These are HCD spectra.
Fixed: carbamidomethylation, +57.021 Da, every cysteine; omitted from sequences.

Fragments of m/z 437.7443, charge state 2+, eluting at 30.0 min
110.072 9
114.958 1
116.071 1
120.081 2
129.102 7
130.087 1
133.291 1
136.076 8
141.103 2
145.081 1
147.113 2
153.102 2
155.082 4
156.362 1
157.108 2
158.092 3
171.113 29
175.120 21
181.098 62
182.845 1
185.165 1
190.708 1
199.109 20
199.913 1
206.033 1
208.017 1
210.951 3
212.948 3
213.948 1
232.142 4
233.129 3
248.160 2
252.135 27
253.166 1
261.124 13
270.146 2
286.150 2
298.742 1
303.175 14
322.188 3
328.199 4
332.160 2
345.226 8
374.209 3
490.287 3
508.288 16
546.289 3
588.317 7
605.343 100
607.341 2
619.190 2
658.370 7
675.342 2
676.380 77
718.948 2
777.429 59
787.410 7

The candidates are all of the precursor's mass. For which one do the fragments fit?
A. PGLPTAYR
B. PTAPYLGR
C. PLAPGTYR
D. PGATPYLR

B = PTAPYLGR. The number of matched b and y ions is 3 for A, 10 for B, 2 for C and 3 for D.

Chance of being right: 99%
Fragment assignments: {"immonium Y": 136.076, "y1-H2O": 157.108, "y1-NH3": 158.092, "a2": 171.113, "y1": 175.120, "b2-H2O": 181.098, "b2": 199.109, "y2": 232.142, "int(PY-CO)": 233.129, "b3-H2O": 252.135, "int(PY)": 261.124, "b3": 270.146, "y5^2": 303.175, "y3-NH3": 328.199, "int(APY)": 332.160, "y3": 345.226, "int(PYL)": 374.209, "y4": 508.288, "y5-NH3": 588.317, "y5": 605.343, "y6": 676.380, "y7": 777.429}